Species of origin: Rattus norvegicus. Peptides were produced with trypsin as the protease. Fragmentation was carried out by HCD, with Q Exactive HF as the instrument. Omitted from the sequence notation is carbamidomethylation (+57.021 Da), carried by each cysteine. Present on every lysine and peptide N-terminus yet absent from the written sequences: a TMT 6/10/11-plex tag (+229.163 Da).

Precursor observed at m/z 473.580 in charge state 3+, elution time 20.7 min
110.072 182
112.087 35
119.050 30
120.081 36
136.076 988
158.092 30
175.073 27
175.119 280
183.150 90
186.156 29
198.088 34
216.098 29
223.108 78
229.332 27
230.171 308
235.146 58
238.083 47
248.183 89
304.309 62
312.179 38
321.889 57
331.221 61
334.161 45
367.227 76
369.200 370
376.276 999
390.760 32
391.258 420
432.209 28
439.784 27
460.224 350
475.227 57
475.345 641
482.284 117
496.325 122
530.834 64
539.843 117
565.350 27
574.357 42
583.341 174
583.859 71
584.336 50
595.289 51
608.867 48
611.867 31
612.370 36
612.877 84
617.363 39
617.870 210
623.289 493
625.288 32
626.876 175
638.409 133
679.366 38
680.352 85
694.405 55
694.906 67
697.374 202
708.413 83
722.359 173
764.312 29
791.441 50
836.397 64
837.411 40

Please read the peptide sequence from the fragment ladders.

The precursor at m/z 473.580, charge 3+, has a neutral mass of 1417.718 Da.

y ions in order from the C-terminus, measured from water plus a proton (19.018):
y1 175.119: +156.101 = R
y2 312.179: +137.060 = H
y3 369.200: +57.021 = G
y4 482.284: +113.084 = L/I
y6 697.374: +215.090 = a gap that could be N + T, or Q + S
Remainder from the last y ion to MH+: 721.35 = an open gap

Take a proton (1.007) as the start and read the b series from the N-terminus:
b2 460.224: +459.217 = maybe D + D, after taking off the terminal +229.16
b3 623.289: +163.065 = Y
b4 722.359: +99.070 = V
b5 836.397: +114.038 = N

Between the cleavages of b 836.397 and y 482.284, by the precursor mass: 101.05 = T

What the steps support is <459.217>YVNTLGHR; they leave the rest open. L = Leu or Ile.

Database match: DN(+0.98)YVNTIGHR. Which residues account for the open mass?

459.217 = (+229.16)-DN(+0.98) (calculated 459.217)
Peptide mass: 1417.715 Da (calculated).

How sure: very strong
Peak identities:
110.072: imm H
112.087: imm R-17
136.076: imm Y
158.092: y1-17
175.119: y1
198.088: internal-NT-18
216.098: internal-NT
230.171: intact tag
312.179: y2
369.200: y3
460.224: b2
482.284: y4
595.289: a3
623.289: b3
679.366: y6-18
680.352: y6-17
697.374: y6
722.359: b4
836.397: b5